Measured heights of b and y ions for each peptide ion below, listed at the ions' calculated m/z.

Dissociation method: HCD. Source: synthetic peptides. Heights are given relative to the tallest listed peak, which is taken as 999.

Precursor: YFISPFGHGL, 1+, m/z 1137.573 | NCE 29
311.139	70	b2
326.182	310	y3
383.204	190	y4
424.223	20	b3
511.255	40	b4
530.272	60	y5
627.325	999	y6
714.357	519	y7
812.398	50	b7
827.441	160	y8
949.457	460	b8
1006.478	260	b9

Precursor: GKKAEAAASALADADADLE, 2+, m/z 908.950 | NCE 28
148.060	130	y1
186.124	80	b2
261.145	320	y2
314.219	40	b3
376.171	50	y3
385.256	60	b4
443.243	50	b10++
447.209	50	y4
499.785	80	b11++
514.298	120	b5
535.304	90	b12++
562.235	30	y5
585.336	150	b6
592.817	250	b13++
628.336	150	b14++
633.273	50	y6
656.373	230	b7
685.849	390	b15++
721.368	210	b16++
727.410	270	b8
748.300	20	y7
778.881	999	b17++
814.442	140	b9
819.337	50	y8
835.423	340	b18++
885.479	250	b10
932.421	30	y9
998.563	320	b11
1003.458	20	y10
1069.600	230	b12
1090.490	20	y11
1184.627	170	b13
1255.664	100	b14
1370.691	100	b15
1441.728	70	b16
1556.755	120	b17

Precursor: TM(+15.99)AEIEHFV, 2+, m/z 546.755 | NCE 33
118.086	50	y1
249.090	889	b2
265.155	360	y2
320.127	240	b3
402.214	719	y3
414.681	180	b7++
449.170	170	b4
488.216	30	b8++
496.231	50	y8++
531.256	260	y4
562.254	110	b5
644.340	270	y5
691.297	100	b6
773.383	250	y6
828.356	80	b7
844.420	999	y7
991.455	80	y8

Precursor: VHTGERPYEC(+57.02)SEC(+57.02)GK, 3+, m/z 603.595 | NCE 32
147.113	80	y1
204.134	90	y2
237.135	470	b2
338.182	50	b3
364.165	150	y3
493.208	20	y4
580.240	30	y5
643.269	30	y10++
707.790	20	y11++
723.309	10	b12++
736.301	230	y12++
740.270	50	y6
786.825	999	y13++
855.354	40	y14++
869.313	20	y7
1129.429	30	y9

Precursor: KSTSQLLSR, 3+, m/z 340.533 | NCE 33
175.119	500	y1
216.134	40	b2
262.151	689	y2
317.182	60	b3
375.235	999	y3
404.214	80	b4
488.319	330	y4
532.273	80	b5
645.357	20	b6

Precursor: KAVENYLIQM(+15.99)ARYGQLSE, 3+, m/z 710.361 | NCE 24
148.060	430	y1
235.092	918	y2
299.208	23	b3
348.177	128	y3
353.182	12	b6++
409.724	70	b7++
428.250	23	b4
466.266	58	b8++
476.235	23	y4
530.295	35	b9++
533.257	23	y5
542.293	23	b5
599.780	58	y10++
603.813	70	b10++
639.332	23	b11++
656.322	23	y11++
696.320	46	y6
705.357	232	b6
717.382	221	b12++
798.914	105	b13++
818.441	267	b7
827.424	116	b14++
852.421	58	y7
891.454	976	b15++
923.458	81	y8
931.525	151	b8
947.996	999	b16++
965.472	23	y16++
991.512	337	b17++
1059.583	35	b9
1070.494	70	y9
1198.552	46	y10
1311.636	12	y11

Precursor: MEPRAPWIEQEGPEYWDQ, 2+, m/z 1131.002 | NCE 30
147.076	599	y1
261.090	200	b2
262.103	669	y2
448.183	549	y3
514.244	330	b4
585.281	400	b5
611.246	260	y4
825.883	260	b14++
837.341	340	y6
868.413	310	b7
894.363	360	y7
907.414	140	b15++
981.497	999	b8
1000.454	170	b16++
1000.961	569	y16++
1023.405	150	y8
1110.540	849	b9
1238.599	400	b10
1367.641	889	b11
1424.663	529	b12
1650.758	410	b14
1813.821	200	b15

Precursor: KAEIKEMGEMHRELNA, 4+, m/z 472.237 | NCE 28
200.139	21	b2
204.098	104	y2
329.182	146	b3
350.205	73	b6++
370.196	52	y6++
415.726	31	b7++
435.716	208	y7++
442.266	114	b4
446.225	999	y4
482.227	42	y12+++
500.237	83	y8++
508.758	83	b9++
519.922	270	y13+++
523.922	94	b13+++
528.748	125	y9++
561.617	239	b14+++
562.936	83	y14+++
570.361	62	b5
586.615	541	y15+++
599.631	593	b15+++
602.326	146	y5
658.790	291	y11++
722.837	104	y12++
739.385	73	y6

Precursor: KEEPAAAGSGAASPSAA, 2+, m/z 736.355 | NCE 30
161.092	70	y2
248.124	80	y3
258.145	10	b2
345.177	999	y4
387.187	100	b3
432.209	180	y5
449.717	20	b10++
485.235	90	b11++
503.246	20	y6
520.754	70	b12++
555.277	110	b5
564.270	120	b13++
612.796	40	b14++
626.314	130	b6
631.305	20	y8
656.312	40	b15++
691.831	20	b16++
697.352	180	b7
718.337	30	y9
754.373	40	b8
775.358	50	y10
841.405	40	b9
846.395	20	y11
898.427	50	b10
969.464	140	b11
1040.501	250	b12
1085.522	30	y14
1127.533	699	b13
1311.618	30	b15

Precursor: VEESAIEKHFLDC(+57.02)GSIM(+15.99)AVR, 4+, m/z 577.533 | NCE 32
175.119	220	y1
229.118	609	b2
246.634	70	y4++
274.187	120	y2
303.176	140	y5++
345.224	519	y3
358.161	100	b3
445.193	20	b4
492.260	999	y4
516.230	60	b5
585.793	70	b10++
605.344	240	y5
629.314	60	b6
642.335	20	b11++
650.657	20	y17+++
692.376	110	y6
693.671	20	y18+++
699.849	90	b12++
711.337	30	y12++
749.397	150	y7
775.384	20	y13++
779.864	70	b13++
808.375	90	b14++
839.906	30	y14++
851.891	140	b15++
896.448	30	y15++
909.428	80	y8
975.482	30	y17++
1024.455	50	y9